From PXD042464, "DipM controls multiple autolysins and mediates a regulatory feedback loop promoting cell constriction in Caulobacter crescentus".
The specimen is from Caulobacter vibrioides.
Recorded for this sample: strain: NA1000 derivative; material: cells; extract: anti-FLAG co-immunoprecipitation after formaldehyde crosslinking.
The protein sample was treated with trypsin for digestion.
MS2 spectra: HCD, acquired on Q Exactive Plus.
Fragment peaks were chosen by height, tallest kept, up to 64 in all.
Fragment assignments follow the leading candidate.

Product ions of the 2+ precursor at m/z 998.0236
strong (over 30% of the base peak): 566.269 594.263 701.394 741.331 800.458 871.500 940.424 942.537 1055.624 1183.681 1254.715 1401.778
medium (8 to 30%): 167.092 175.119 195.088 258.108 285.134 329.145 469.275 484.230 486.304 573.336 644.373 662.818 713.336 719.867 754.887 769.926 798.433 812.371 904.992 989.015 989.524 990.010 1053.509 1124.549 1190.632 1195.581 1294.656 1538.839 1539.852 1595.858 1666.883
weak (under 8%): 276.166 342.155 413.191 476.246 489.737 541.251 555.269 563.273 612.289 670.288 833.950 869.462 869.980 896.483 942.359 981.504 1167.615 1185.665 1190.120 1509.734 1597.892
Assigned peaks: 175.12 = y1 +R | 276.17 = y2 +T | 486.30 = y4 +PI | 573.34 = y5 +S | 644.37 = y6 +A | 701.39 = y7 +G | 800.46 = y8 +V | 871.50 = y9 +A | 942.54 = y10 +A | 1055.62 = y11 +I | 1183.68 = y12 +Q | 1254.72 = y13 +A | 1401.78 = y14 +F | 1538.84 = y15 +H | 769.93 = y15²⁺ | 1595.86 = y16 +G | 798.43 = y16²⁺ | 1666.88 = y17 +A | 833.95 = y17²⁺ | 869.46 = y18²⁺ +A | 904.99 = y19²⁺ +A | 258.11 = b3 +ADA | 329.15 = b4 +A | 594.26 = b7 +AGH | 741.33 = b8 +F | 812.37 = b9 +A | 940.42 = b10 +Q | 1053.51 = b11 +I | 1124.55 = b12 +A | 1195.58 = b13 +A | 1294.66 = b14 +V | 1509.73 = b17 +GAS | 469.28 = y4-NH3 | 896.48 = y19-NH3²⁺ | 566.27 = a7 | 713.34 = a8 | 989.02 = precursor-H2O²⁺ | 167.09 = GH-CO internal | 195.09 = GH internal | 285.13 = HF internal | 342.16 = GHF internal | 413.19 = AGHF internal | 484.23 = HFAQ internal | 989.52 = precursor-H2O²⁺ isotope | 1539.85 = y15 isotope
Ranking:
  ADAAAGHFAQIAAVGASPITR (prob. 0.99)
Modifications: none | Monoisotopic mass: 1994.0334 Da | Error: -0.4 ppm | Matched intensity: 91% | Bond coverage: 18 of 20 | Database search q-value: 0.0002 | Taxon: Caulobacter vibrioides | Precursor neutral mass: 1994.033 Da | Cleavage: one end was not made by the enzyme | Stretches of unproven order: A1-D2, P18-I19